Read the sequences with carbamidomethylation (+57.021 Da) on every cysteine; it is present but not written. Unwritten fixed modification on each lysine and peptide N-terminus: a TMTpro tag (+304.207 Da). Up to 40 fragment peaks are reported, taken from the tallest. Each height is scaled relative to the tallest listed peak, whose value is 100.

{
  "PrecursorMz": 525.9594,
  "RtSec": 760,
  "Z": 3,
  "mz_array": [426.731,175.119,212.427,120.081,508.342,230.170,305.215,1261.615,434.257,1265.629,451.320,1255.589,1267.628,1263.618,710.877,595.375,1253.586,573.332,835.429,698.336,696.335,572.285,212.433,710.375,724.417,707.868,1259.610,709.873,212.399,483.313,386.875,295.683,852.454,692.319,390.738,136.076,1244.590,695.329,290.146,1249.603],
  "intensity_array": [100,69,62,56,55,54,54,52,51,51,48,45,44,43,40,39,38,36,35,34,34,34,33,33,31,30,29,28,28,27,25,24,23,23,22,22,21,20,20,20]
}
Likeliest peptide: ERFDESGK, 99%
Modified residues: only the fixed ones
Elemental formula: C56[13C]14H112N14[15N]4O22
Theoretical neutral mass: 1574.8550 Da
Explained intensity: 36%
Bonds covered: 6 of 7
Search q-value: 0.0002
Precursor neutral mass: 1574.856 Da
Order not shown by the fragments: F3-D4
Fragment matches: y1 (451.32), y2 (508.34), y3 (595.38), y4 (724.42), b1 (434.26), b2^2 (295.68), b4 (852.45), b4^2 (426.73), b2-NH3 (573.33), b4-NH3 (835.43), imm(F) (120.08), tag ion (305.22)

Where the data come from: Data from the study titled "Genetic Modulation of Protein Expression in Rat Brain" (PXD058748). Species sampled: Rattus norvegicus. Sample conditions: material: whole brain. Cleaved with trypsin. Instrument: Orbitrap Fusion, HCD.